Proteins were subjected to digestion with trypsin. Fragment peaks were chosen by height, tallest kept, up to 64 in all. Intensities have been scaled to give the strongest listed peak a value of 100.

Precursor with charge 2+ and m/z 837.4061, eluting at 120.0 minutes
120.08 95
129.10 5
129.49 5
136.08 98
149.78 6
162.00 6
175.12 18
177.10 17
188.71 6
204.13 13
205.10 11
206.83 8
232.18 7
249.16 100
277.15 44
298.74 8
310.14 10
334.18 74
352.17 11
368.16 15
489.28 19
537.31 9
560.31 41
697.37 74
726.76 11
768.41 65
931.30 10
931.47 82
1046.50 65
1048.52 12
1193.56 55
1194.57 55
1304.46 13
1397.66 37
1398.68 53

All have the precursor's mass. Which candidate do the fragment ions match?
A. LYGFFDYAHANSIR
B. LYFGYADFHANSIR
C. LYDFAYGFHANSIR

A = LYGFFDYAHANSIR. Count the b and y ions that match: 11 for A, 7 for B and 6 for C.

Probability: 99%
Ions assigned:
120.08,imm F
136.08,imm Y
175.12,y1
177.10,int(GF-28)
205.10,int(GF)
249.16,a2
277.15,b2
334.18,b3
352.17,int(GFF)
368.16,int(YGF)
489.28,y4
560.31,y5
697.37,y6
768.41,y7
931.47,y8
1046.50,y9
1193.56,y10
1194.57,y10 isotope
1397.66,y12
1398.68,y12 isotope